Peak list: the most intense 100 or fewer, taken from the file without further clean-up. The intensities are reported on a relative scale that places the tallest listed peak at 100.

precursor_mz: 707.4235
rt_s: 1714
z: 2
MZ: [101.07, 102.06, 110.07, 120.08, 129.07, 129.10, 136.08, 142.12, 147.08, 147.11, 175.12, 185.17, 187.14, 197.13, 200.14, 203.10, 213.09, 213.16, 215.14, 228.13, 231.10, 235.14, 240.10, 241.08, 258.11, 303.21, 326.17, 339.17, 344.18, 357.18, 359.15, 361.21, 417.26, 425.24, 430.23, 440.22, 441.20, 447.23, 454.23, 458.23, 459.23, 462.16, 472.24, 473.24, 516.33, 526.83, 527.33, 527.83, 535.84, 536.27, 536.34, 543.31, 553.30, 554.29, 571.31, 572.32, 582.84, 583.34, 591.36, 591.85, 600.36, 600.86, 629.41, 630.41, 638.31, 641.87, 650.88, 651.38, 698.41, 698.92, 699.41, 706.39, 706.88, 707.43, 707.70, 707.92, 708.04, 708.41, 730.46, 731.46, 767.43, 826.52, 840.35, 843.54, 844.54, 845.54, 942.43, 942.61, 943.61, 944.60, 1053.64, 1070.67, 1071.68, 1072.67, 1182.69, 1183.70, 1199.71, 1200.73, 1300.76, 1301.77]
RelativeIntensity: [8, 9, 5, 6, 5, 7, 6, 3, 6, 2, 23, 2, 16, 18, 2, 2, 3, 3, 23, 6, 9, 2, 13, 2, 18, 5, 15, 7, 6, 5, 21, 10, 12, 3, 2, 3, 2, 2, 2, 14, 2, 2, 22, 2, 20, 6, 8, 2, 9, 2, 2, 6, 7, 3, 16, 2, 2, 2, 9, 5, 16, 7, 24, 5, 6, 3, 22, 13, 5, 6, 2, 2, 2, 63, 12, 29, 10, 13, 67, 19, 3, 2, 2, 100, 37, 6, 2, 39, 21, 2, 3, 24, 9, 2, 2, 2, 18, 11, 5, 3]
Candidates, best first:
* ITEQVLTLVNKR - 99%
PTMs: none; Elemental formula: C62H112N18O19; Calculated monoisotopic mass: 1412.8351 Da; Mass error: -1.9 ppm; Explained intensity: 86%; Bonds covered: 11 of 11
Explained peaks:
101.07 immonium Q
102.06 immonium E
175.12 y1
185.17 int. VL-CO
187.14 a2
197.13 b2-H2O
200.14 int. QV-CO
203.10 int. TE-CO
213.09 int. TE-H2O
213.16 int. VL
215.14 b2
228.13 int. QV
231.10 int. TE
240.10 int. EQ-H2O
258.11 int. EQ
303.21 y2
326.17 b3-H2O
339.17 int. EQV-H2O
344.18 b3
357.18 int. EQV
359.15 int. TEQ
417.26 y3
454.23 b4-H2O
458.23 int. TEQV
459.23 int. TEQV iso1
472.24 b4
473.24 b4 iso1
516.33 y4
526.83 y9-H2O^2
527.33 y9-NH3^2
527.83 y9-NH3^2 iso1
535.84 y9^2
536.34 y9^2 iso1
543.31 a5
553.30 b5-H2O
571.31 b5
572.32 b5 iso1
591.36 y10-H2O^2
591.85 y10-NH3^2
600.36 y10^2
600.86 y10^2 iso1
629.41 y5
630.41 y5 iso1
641.87 y11-H2O^2
650.88 y11^2
651.38 y11^2 iso1
698.41 p-H2O^2
698.92 p-NH3^2
699.41 p-NH3^2 iso1
707.43 p^2
707.92 p^2 iso1
730.46 y6
731.46 y6 iso1
767.43 b7-H2O
826.52 y7-NH3
843.54 y7
844.54 y7 iso1
845.54 y7 iso2
942.61 y8
943.61 y8 iso1
1053.64 y9-NH3
1070.67 y9
1071.68 y9 iso1
1072.67 y9 iso2
1182.69 y10-NH3
1199.71 y10
1300.76 y11
1301.77 y11 iso1

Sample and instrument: The sample was obtained from Homo sapiens. Fragmentation: HCD.